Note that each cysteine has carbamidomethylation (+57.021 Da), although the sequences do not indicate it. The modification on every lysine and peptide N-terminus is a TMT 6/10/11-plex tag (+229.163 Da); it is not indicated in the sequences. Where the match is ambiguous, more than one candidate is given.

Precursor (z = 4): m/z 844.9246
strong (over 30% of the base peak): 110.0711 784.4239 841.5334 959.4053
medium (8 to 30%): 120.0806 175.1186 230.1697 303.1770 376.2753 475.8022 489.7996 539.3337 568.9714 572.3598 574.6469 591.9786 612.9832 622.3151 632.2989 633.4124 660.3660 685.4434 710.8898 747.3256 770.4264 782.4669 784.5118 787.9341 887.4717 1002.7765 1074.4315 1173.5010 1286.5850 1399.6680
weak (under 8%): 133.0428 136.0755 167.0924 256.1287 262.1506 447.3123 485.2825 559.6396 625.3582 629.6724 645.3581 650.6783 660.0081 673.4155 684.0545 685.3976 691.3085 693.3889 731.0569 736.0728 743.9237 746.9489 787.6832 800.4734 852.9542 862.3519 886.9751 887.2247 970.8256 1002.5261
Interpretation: LTGAIVGHVGDGNFHCILLVDPDDAEEQR
Probability: 0.99
Chemical formula: C143[13C]4H231N40[15N]O48S; Backbone bonds with an ion: 21 of 28; Precursor neutral mass: 3375.669 Da; Residues the ladder does not order: L1-A4, G10-D11, G12-N13, A25-E27
Interpreted peaks: 110.0711 (imm H), 120.0806 (imm F), 133.0428 (imm C(cam)), 175.1186 (y1), 230.1697 (intact tag), 303.1770 (y2), 489.7996 (b8++), 539.3337 (b9++), 568.9714 (b15+++), 572.3598 (b4), 622.3151 (b16+++), 625.3582 (b11++), 632.2989 (y5), 660.0081 (b17+++), 685.4434 (b5), 710.8898 (b13++), 747.3256 (y6), 784.4239 (b14++), 784.5118 (b6), 841.5334 (b7), 852.9542 (b15++), 862.3519 (y7), 959.4053 (y8), 1074.4315 (y9), 1173.5010 (y10), 1286.5850 (y11), 1399.6680 (y12)

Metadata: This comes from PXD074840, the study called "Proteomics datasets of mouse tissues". The sample was sourced from Mus musculus. Sample conditions: strain: C57BL/6N; sex: male and female mixed in TMT set. The protease here was trypsin. MS instrument: Orbitrap Exploris 240 | fragmentation: HCD.